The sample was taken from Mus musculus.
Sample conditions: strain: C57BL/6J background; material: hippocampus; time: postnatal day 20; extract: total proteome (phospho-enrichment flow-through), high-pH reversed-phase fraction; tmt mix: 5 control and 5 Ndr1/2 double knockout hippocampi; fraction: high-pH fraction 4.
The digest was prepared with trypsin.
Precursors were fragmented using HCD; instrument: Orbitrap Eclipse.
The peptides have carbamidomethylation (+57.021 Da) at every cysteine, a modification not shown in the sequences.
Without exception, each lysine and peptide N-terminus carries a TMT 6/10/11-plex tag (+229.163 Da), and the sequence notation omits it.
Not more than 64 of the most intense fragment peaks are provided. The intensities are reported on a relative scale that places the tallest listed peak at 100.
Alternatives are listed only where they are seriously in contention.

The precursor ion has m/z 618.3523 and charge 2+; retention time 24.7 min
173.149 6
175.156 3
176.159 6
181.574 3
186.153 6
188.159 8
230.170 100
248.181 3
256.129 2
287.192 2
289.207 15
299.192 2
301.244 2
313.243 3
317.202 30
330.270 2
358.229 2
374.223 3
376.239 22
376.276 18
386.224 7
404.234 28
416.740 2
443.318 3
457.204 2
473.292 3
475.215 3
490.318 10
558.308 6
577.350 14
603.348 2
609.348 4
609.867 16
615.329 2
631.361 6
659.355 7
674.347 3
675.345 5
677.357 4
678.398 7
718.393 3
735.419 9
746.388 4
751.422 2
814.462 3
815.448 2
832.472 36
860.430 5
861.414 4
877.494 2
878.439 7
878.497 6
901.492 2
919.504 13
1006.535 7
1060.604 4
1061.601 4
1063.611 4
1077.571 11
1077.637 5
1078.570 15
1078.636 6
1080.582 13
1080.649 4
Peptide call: SSPGTSNK
Assignment confidence: 0.99
Modified residues: only the fixed ones
Share of listed intensity explained: 66%
Measured neutral mass: 1234.690 Da
Peak labels:
230.170,whole tag
832.472,y6
317.202,b1
404.234,b2
376.239,a2
376.276,y1
289.207,a1
577.350,y3
919.504,y7
490.318,y2
735.419,y5
678.398,y4
659.355,b5
386.224,b2-H2O
631.361,a5
558.308,b4
860.430,b7
746.388,b6
609.348,p-H2O^2+
814.462,y6-H2O
718.393,y5-NH3
473.292,a3
815.448,y6-NH3
457.204,int PGTSN
416.740,y6^2+
901.492,y7-H2O
256.129,int PGT